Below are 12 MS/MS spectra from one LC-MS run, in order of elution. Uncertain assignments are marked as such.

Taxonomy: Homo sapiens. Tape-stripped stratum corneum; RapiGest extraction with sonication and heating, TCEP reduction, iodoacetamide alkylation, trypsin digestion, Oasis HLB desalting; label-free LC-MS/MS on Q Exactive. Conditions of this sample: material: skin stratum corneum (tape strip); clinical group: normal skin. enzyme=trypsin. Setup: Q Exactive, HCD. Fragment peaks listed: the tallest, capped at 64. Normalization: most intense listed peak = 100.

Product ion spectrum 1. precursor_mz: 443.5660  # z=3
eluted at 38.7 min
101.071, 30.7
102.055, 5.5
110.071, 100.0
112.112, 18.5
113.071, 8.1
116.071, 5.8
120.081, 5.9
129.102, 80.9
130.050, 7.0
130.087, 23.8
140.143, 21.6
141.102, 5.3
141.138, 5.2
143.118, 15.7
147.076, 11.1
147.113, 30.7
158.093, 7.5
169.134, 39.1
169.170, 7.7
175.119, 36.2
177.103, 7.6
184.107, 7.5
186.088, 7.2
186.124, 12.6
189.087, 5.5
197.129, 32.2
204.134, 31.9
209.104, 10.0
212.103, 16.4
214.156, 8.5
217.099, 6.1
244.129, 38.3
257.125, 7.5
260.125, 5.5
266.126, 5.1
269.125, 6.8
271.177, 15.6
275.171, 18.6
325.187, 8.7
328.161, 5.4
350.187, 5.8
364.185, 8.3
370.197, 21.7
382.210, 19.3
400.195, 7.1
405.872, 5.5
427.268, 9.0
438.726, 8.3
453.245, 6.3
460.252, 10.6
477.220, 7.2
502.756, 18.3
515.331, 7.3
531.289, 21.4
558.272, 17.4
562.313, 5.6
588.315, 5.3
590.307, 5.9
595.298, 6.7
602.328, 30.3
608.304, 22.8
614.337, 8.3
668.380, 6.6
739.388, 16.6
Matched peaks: y1 +K = 147.113; y2 +G = 204.134; y3 +A = 275.171; y5 +GQ = 460.252; y6 +A = 531.289; y7 +A = 602.328; y8 +H = 739.388; y8 2+ = 370.197; y9 2+ +H = 438.726; y11 2+ +GA = 502.756; y13 2+ +GQ = 595.298; b2 +(+26)-LG = 197.129; b3 +Q = 325.187; b4 +G = 382.210; b5 +A = 453.245; b6 +H = 590.307; b7 2+ +H = 364.185; y1-H2O = 129.102; y1-NH3 = 130.087; y2-H2O = 186.124; y12-NH3 2+ = 558.272; a1 = 112.112; a2 = 169.134; a6 = 562.313; GQ-CO internal = 158.093; GQ internal = 186.088; AH internal = 209.104; QGA internal = 257.125; GAH internal = 266.126; AAGQ internal = 328.161; imm(Q) = 101.071; imm(H) = 110.071
Best hit: (+26)-LGQGAHHAAGQAGK
ID confidence: 85%
Other candidates: other (15%)
Mods: an acetaldehyde adduct on the N-terminus
Share of listed intensity explained: 66%
Cleavages seen: 12 of 13
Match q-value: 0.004

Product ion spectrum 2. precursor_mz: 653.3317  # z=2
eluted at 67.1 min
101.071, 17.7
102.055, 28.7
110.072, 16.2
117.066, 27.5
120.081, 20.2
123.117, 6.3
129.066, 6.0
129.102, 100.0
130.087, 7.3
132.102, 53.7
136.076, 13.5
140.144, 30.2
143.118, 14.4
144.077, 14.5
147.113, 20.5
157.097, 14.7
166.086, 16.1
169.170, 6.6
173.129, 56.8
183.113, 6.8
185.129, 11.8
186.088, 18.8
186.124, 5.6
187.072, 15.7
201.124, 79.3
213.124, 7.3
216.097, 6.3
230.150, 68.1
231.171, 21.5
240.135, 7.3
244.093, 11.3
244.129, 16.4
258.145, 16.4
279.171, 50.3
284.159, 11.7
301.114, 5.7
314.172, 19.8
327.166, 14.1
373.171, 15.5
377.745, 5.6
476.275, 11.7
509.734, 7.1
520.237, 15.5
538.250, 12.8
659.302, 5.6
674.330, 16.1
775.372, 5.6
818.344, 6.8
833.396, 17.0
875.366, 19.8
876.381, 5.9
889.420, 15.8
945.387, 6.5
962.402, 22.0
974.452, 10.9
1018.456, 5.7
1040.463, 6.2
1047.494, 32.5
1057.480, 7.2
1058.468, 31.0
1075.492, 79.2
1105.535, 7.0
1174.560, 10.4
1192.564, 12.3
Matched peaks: y1 +L = 132.102; y2 +V = 231.171; y10 = 1105.535; y11 +S = 1192.564; b2 +IS = 201.124; b6 = 674.330; b7 +T = 775.372; b8 +N = 889.420; b9 +E = 1018.456; b9 2+ = 509.734; b10 +G = 1075.492; b10 2+ = 538.250; b11 +V = 1174.560; b2-H2O = 183.113; b3-H2O = 284.159; b10-H2O = 1057.480; b10-NH3 = 1058.468; a2 = 173.129; a10 = 1047.494; NEG internal = 301.114; DKE internal = 373.171; imm(E) = 102.055
Best hit: ISTDKETNEGVL
ID confidence: 99%
Mods: none
Share of listed intensity explained: 42%
Cleavages seen: 8 of 11
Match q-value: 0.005

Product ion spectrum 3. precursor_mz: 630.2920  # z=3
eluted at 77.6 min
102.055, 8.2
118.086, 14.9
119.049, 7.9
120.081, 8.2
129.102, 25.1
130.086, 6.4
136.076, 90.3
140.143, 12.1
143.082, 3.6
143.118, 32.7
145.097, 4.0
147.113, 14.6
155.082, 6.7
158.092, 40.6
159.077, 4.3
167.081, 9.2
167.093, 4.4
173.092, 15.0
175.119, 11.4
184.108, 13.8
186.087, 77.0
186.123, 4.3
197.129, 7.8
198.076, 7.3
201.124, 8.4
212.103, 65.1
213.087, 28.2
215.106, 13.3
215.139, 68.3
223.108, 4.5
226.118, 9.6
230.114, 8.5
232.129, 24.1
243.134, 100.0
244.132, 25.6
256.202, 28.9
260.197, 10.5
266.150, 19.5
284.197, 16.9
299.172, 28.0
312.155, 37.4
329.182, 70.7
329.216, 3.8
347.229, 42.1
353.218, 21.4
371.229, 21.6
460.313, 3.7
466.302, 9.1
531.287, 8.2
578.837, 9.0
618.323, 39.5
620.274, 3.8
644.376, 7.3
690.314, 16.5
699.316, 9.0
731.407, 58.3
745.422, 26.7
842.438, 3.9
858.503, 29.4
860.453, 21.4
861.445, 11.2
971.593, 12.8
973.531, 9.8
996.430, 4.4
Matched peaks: y1 +V = 118.086; y2 +N = 232.129; y3 +P = 329.182; b2 +DK = 244.132; b8 = 996.430; b11 2+ +ATA = 620.274; b13 2+ +AS = 699.316; y3-NH3 = 312.155; b2-H2O = 226.118; b13-H2O 2+ = 690.314; AAS-H2O internal = 212.103; AAS internal = 230.114; imm(Y) = 136.076
Best hit: DKNNH(cam)C(cam)GIATAASYPNV
ID confidence: 35%
Other candidates: other (65%)

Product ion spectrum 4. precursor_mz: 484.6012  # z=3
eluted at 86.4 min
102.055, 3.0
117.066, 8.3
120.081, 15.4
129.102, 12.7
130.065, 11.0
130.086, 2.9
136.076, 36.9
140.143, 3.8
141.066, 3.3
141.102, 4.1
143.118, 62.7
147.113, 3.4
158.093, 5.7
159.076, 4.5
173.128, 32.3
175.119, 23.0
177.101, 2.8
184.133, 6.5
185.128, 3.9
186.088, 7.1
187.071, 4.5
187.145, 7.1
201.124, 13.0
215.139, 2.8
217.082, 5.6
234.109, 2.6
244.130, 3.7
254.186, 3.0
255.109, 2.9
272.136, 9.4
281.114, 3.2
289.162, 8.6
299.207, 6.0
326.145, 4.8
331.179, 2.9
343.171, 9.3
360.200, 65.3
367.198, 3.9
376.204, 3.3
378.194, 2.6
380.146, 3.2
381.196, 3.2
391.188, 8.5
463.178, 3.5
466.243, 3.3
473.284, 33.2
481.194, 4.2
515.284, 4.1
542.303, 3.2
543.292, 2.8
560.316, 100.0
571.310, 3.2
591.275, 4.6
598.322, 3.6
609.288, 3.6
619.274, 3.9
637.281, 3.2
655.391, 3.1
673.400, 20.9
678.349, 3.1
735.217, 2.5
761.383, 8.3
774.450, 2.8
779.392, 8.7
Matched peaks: y1 +R = 175.119; y2 +N = 289.162; y3 +A = 360.200; y4 +I = 473.284; y5 +S = 560.316; y6 +L = 673.400; y7 +T = 774.450; b2 +(cam)-IK = 299.207; b4 +TD = 515.284; b5 +Y = 678.349; b6 +T = 779.392; y1-NH3 = 158.093; y2-NH3 = 272.136; y3-NH3 = 343.171; y5-H2O = 542.303; y5-NH3 = 543.292; y6-H2O = 655.391; b2-H2O 2+ = 141.102; b6-H2O = 761.383; b6-H2O 2+ = 381.196; a1 = 143.118; LS-CO internal = 173.128; IA internal = 185.128; AN internal = 186.088; TL-CO internal = 187.145; LS internal = 201.124; TL internal = 215.139; TD internal = 217.082; TDY internal = 380.146; TDYT internal = 481.194; imm(Y) = 136.076
Best hit: (cam)-IKTDYTLSIANR
ID confidence: 65%
Other candidates: IK(cam)TDYTLSIANR (5%); other (30%)

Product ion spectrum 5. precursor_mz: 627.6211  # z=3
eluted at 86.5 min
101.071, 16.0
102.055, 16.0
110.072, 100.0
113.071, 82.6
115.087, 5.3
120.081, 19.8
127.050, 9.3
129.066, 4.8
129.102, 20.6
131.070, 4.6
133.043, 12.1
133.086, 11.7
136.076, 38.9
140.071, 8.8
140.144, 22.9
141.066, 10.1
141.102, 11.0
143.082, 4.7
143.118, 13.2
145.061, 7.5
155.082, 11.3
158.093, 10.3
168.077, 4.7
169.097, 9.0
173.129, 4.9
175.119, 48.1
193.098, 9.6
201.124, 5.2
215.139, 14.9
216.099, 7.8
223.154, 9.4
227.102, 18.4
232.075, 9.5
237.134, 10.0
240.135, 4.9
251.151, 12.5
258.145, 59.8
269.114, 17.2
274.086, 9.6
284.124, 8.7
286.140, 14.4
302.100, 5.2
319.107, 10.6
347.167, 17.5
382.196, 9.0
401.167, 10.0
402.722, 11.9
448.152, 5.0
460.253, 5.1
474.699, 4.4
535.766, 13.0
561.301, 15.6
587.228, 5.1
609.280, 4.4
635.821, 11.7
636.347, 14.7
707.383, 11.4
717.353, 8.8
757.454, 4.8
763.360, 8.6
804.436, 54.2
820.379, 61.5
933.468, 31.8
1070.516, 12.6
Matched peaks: y1 +R = 175.119; y3 +GD = 347.167; y4 +L = 460.253; y5 +T = 561.301; y7 +SD = 763.360; y8 +G = 820.379; y9 +L = 933.468; y10 +H = 1070.516; y10 2+ = 535.766; y12 2+ +TV = 635.821; y13 2+ +Y = 717.353; b2 +(cam)-M(ox)N = 319.107; b3 +E = 448.152; b7 2+ = 474.699; y1-NH3 = 158.093; LGS-H2O internal = 240.135; LGS internal = 258.145; LGD internal = 286.140; imm(E) = 102.055; imm(H) = 110.072; imm(Y) = 136.076
Best hit: (cam)-M(ox)NEYTVHLGSDTLGDR
ID confidence: 70%
Other candidates: other (30%)

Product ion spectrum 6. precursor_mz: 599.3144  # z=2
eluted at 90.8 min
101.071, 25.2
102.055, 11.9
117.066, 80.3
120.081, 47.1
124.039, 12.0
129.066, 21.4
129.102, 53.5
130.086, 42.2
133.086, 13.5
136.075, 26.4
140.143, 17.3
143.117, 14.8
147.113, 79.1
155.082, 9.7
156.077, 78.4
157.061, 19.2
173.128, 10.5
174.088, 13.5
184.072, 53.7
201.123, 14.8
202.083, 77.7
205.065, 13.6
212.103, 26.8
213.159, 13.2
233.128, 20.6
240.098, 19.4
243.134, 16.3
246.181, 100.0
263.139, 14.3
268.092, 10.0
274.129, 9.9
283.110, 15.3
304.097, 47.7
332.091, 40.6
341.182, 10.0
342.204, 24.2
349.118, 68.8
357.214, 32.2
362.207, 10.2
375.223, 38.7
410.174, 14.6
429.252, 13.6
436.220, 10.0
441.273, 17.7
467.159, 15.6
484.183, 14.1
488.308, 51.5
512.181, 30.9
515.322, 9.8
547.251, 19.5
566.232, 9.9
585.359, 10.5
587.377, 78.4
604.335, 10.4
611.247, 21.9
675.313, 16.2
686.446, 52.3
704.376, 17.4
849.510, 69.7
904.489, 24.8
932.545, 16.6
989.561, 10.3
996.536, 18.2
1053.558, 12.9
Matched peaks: y1 +K = 147.113; y2 +V = 246.181; y3 +E = 375.223; y4 +I = 488.308; y5 +V = 587.377; y6 +V = 686.446; y7 +Y = 849.510; y8 +M(ox) = 996.536; y9 +G = 1053.558; b2 +(cam)-SG = 202.083; b3 +M(ox) = 349.118; b4 +Y = 512.181; b5 +V = 611.247; y1-H2O = 129.102; y1-NH3 = 130.086; y3-H2O = 357.214; y8-CH4SO = 932.545; y9-CH4SO = 989.561; b2-H2O = 184.072; b5-CH4SO = 547.251; a1 = 117.066; a2 = 174.088; a4 = 484.183; GM(ox) internal = 205.065; VI internal = 213.159; IE internal = 243.134; YV internal = 263.139; VIE internal = 342.204; YVV internal = 362.207; M(ox)YV internal = 410.174; VVIE internal = 441.273; imm(E) = 102.055; imm(Y) = 136.075
Best hit: (cam)-SGM(ox)YVVIEVK
ID confidence: 90%
Mods: carbamidomethylation on the N-terminus and oxidation on M3
Share of listed intensity explained: 66%
Cleavages seen: 9 of 9
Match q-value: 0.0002

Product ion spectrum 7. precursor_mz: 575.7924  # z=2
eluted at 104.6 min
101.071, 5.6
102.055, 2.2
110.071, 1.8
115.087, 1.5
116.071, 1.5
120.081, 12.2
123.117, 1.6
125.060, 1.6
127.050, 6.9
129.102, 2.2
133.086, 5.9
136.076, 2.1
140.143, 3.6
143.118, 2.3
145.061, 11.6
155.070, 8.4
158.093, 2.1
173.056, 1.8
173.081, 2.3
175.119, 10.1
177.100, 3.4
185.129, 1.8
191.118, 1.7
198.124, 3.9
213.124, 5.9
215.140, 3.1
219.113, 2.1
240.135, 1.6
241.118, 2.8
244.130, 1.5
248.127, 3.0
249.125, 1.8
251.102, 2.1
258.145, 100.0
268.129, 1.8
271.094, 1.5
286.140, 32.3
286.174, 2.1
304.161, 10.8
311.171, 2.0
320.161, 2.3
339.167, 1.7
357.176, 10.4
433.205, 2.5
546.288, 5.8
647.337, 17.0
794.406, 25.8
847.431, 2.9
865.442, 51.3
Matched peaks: y1 +R = 175.119; y2 +E = 304.161; y3 +E = 433.205; y4 +L = 546.288; y5 +T = 647.337; y6 +F = 794.406; y7 +A = 865.442; b1 +(cam)-D = 173.056; b2 +L = 286.140; b3 +A = 357.176; y1-NH3 = 158.093; b2-H2O = 268.129; b3-H2O = 339.167; a1 = 145.061; a2 = 258.145; LA internal = 185.129; AF-CO internal = 191.118; TL internal = 215.140; AF internal = 219.113; FT internal = 249.125; AFT internal = 320.161; imm(E) = 102.055; imm(F) = 120.081
Best hit: (cam)-DLAFTLEER
ID confidence: 70%
Other candidates: D(cam)LAFTLEER (15%); other (15%)

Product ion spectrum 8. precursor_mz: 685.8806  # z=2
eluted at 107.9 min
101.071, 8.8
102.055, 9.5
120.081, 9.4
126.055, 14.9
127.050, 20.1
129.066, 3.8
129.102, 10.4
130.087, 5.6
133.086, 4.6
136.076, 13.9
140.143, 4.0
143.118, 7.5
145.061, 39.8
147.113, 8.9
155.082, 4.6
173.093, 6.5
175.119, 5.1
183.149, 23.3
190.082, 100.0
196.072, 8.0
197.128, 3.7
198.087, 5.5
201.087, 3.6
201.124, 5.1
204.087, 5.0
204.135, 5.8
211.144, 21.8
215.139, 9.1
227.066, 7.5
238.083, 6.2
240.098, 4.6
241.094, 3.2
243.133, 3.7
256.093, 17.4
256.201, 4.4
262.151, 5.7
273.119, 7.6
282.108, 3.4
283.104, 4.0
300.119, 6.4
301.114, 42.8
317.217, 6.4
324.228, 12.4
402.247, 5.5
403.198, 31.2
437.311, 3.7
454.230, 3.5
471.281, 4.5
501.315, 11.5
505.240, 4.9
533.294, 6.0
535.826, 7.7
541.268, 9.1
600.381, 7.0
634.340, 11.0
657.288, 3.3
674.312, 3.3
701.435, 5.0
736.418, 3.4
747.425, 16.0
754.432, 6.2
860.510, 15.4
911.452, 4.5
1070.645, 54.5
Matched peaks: y1 +K = 147.113; y2 +G = 204.135; y3 +L = 317.217; y5 +SE = 533.294; y6 +T = 634.340; y7 +L = 747.425; y8 +I = 860.510; y10 +PI = 1070.645; y10 2+ = 535.826; b2 +(cam)-DQ = 301.114; y1-H2O = 129.102; y1-NH3 = 130.087; b2-H2O = 283.104; a1 = 145.061; a2 = 273.119; PII internal = 324.228; PIIL internal = 437.311; imm(Q) = 101.071; imm(E) = 102.055
Best hit: (cam)-DQPIILTSELGK
ID confidence: 55%
Other candidates: D(cam)QPIILTSELGK (10%); other (35%)

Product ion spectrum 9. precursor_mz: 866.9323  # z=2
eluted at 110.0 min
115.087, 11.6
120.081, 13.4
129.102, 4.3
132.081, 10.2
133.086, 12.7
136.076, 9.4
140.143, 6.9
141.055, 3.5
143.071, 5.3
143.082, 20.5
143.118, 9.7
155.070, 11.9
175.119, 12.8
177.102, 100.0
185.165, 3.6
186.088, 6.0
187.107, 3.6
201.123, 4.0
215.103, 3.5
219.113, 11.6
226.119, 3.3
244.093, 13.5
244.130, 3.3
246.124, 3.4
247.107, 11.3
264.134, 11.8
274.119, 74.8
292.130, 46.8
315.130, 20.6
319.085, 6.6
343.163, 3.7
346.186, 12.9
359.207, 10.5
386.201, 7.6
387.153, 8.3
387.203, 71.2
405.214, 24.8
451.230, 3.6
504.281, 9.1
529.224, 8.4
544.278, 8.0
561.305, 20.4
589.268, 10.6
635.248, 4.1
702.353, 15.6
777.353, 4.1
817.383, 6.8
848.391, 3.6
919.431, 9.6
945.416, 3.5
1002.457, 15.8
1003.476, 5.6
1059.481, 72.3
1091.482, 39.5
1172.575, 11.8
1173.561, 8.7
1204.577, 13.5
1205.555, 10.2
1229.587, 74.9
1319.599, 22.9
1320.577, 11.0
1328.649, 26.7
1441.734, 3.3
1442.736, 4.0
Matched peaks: y1 +R = 175.119; y3 +GN = 346.186; y5 +NE = 589.268; y6 +L = 702.353; y7 +D = 817.383; y9 +GQ = 1002.457; y10 +G = 1059.481; y11 +I = 1172.575; y12 +G = 1229.587; y13 +V = 1328.649; y14 +L = 1441.734; b2 +(cam)-FS = 292.130; b3 +L = 405.214; b4 +V = 504.281; b5 +G = 561.305; b2-H2O = 274.119; b3-H2O = 387.203; a1 = 177.102; a2 = 264.134; GQ internal = 186.088; SL internal = 201.123; QD internal = 244.093; DLN internal = 343.163; imm(F) = 120.081; y14 iso1 = 1442.736
Best hit: (cam)-FSLVGIGGQDLNEGNR
ID confidence: 70%
Other candidates: other (30%)

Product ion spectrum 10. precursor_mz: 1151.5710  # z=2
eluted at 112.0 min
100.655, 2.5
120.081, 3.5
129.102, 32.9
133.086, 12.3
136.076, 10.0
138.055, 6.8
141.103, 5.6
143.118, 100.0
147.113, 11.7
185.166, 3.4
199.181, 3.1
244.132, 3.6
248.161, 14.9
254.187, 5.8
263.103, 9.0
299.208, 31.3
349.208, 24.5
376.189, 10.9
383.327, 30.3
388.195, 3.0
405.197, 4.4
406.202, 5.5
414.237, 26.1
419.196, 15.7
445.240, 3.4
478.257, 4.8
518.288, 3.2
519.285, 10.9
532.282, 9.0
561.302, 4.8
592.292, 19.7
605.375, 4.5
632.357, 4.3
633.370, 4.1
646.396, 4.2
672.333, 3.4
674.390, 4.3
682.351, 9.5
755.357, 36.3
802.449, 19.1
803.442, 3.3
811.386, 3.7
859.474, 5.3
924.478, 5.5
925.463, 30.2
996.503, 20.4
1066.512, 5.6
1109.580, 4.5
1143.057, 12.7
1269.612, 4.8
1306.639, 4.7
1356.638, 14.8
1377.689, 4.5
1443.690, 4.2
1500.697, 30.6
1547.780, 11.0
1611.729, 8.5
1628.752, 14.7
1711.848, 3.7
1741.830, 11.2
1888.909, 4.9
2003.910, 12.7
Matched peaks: y1 +K = 147.113; y2 +T = 248.161; y3 +T = 349.208; y4 +E = 478.257; y5 +N = 592.292; y6 +Y = 755.357; y8 +GI = 925.463; y9 +A = 996.503; y10 +I = 1109.580; y11 +C(cam) = 1269.612; y12 +S = 1356.638; y13 +S = 1443.690; y14 +G = 1500.697; y15 +Q = 1628.752; y16 +L = 1741.830; y17 +F = 1888.909; y18 +D = 2003.910; y19 2+ +K = 1066.512; b2 +(cam)-IK = 299.208; b3 +D = 414.237; b4 +F = 561.302; b5 +L = 674.390; b6 +Q = 802.449; b7 +G = 859.474; b11 = 1306.639; b12 +A = 1377.689; b14 +GI = 1547.780; y1-H2O = 129.102; y15-NH3 = 1611.729; a1 = 143.118; a5 = 646.396; precursor-NH3 2+ = 1143.057; DF internal = 263.103; DFL internal = 376.189; imm(F) = 120.081; imm(Y) = 136.076
Best hit: (cam)-IKDFLQGSSC(cam)IAGIYNETTK
ID confidence: 85%
Other candidates: other (15%)
Mods: carbamidomethylation on the N-terminus and carbamidomethylation on C10
Share of listed intensity explained: 77%
Cleavages seen: 18 of 19
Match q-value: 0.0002

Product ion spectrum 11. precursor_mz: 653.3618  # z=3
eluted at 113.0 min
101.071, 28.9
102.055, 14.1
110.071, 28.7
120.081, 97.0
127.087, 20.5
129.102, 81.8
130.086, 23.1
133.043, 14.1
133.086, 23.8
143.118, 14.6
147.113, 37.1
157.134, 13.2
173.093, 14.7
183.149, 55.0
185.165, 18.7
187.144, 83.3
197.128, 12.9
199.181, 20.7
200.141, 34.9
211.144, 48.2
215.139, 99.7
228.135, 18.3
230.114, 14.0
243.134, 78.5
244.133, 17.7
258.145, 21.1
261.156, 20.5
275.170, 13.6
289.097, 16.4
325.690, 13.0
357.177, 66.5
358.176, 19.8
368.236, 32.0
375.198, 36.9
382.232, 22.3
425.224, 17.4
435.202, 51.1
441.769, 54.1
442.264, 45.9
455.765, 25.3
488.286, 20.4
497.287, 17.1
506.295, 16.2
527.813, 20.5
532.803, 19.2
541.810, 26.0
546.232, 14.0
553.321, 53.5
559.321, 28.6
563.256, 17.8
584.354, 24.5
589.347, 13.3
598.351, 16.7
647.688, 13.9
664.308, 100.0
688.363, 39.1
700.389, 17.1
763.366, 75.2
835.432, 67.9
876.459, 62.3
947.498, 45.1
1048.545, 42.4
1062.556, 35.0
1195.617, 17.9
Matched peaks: y1 +K = 147.113; y2 +Q = 275.170; y3 +C(cam) = 435.202; y4 +Q = 563.256; y5 +T = 664.308; y7 +LV = 876.459; y8 +A = 947.498; y9 +T = 1048.545; y10 +F = 1195.617; b3 +(cam)-RPN = 425.224; b4 +K = 553.321; b5 2+ +P = 325.690; b6 2+ +L = 382.232; b7 2+ +F = 455.765; b8 2+ +T = 506.295; b9 2+ +A = 541.810; b10 2+ +L = 598.351; y1-H2O = 129.102; y1-NH3 = 130.086; y2-NH3 = 258.145; y4-NH3 = 546.232; b8-H2O 2+ = 497.287; b9-H2O 2+ = 532.803; b10-H2O 2+ = 589.347; precursor-NH3 3+ = 647.688; TA internal = 173.093; PL-CO internal = 183.149; PL internal = 211.144; TQ internal = 230.114; QC(cam) internal = 289.097; LVTQ internal = 442.264; imm(Q) = 101.071; imm(F) = 120.081; imm(C(cam)) = 133.043
Best hit: (cam)-RPNKPLFTALVTQC(cam)QK
ID confidence: 65%
Other candidates: other (35%)

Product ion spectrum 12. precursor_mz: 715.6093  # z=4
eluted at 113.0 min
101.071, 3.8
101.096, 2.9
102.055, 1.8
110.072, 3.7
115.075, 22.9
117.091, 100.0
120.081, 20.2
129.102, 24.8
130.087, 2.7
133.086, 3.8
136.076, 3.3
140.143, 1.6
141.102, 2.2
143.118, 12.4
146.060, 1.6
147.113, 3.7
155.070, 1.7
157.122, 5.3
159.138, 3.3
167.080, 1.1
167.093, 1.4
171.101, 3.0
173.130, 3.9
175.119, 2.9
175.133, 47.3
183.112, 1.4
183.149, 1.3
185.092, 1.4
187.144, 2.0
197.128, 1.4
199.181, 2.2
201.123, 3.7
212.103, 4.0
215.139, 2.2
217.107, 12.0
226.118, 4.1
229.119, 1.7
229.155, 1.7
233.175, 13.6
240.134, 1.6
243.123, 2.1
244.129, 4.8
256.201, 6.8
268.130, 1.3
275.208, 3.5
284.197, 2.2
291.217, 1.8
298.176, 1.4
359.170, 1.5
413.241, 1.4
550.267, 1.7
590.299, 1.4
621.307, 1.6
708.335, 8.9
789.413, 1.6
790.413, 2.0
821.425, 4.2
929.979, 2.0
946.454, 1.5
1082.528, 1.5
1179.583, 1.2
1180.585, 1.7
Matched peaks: y1 +K = 147.113; y2 +K = 275.208; y4 +C(cam)D = 550.267; y5 +A = 621.307; y6 +S = 708.335; y7 +L = 821.425; y9 +NF = 1082.528; y10 +P = 1179.583; y10 2+ = 590.299; y1-H2O = 129.102; y1-NH3 = 130.087; a2 = 215.139; imm(E) = 102.055; imm(F) = 120.081; y10 iso1 = 1180.585
Best hit: IEKPSLLTM(ox)MKEN(deam)FPNFLSAC(cam)DKK at M+1
ID confidence: 85%
Other candidates: other (15%)
Mods: oxidation on M9, deamidation on N13 and carbamidomethylation on C21
Share of listed intensity explained: 21%
Cleavages seen: 8 of 23